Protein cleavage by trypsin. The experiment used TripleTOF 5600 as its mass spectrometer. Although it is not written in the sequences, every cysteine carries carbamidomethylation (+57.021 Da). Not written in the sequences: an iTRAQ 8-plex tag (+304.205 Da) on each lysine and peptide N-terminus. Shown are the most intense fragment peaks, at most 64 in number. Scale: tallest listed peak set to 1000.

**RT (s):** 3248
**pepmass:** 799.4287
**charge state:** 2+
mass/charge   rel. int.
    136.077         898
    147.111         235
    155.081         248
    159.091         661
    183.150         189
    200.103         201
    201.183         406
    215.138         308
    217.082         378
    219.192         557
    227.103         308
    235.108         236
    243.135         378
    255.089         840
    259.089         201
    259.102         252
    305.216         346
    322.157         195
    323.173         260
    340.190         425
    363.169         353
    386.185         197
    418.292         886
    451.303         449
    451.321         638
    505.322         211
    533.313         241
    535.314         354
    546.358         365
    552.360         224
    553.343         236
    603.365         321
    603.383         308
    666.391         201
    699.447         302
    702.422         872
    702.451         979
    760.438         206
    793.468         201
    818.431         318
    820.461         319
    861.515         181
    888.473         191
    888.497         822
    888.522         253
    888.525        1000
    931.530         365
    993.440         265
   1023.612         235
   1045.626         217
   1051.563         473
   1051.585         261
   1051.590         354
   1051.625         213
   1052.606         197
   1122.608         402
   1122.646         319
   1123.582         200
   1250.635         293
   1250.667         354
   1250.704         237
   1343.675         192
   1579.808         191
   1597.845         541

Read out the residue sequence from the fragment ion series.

Precursor m/z 799.4287 at 2+ works out to 1596.843 Da neutral mass.

b ladder, starting at 1.007 for a proton, read from the N-terminus:
b1 418.292: +417.285 = L/I with the terminal +304.21
b2 546.358: +128.066 = Q
b3 603.383: +57.025 = G
b4 702.451: +99.068 = V
b5 888.525: +186.074 = W
b6 1051.590: +163.065 = Y
b7 1122.608: +71.018 = A
b8 1250.667: +128.059 = Q
From the last b ion to the whole peptide (MH+, less water): 329.17 = an open gap

From these steps alone: LQGVWYAQ<329.17>. L is written for L/I.

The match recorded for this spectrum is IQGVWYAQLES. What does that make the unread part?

329.17 = LES (calculated 329.159)
The peptide's calculated mass is 1596.845 Da.

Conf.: 99%
Interpreted peaks: 888.53 -> b5 | 702.45 -> b4 | 136.08 -> imm(Y) | 418.29 -> b1 | 159.09 -> imm(W) | 1597.85 -> parent | 1122.61 -> b7 | 217.08 -> y2-H2O | 546.36 -> b2 | 1051.59 -> b6 | 1250.67 -> b8 | 363.17 -> internal-YAQ | 305.22 -> tag ion | 603.38 -> b3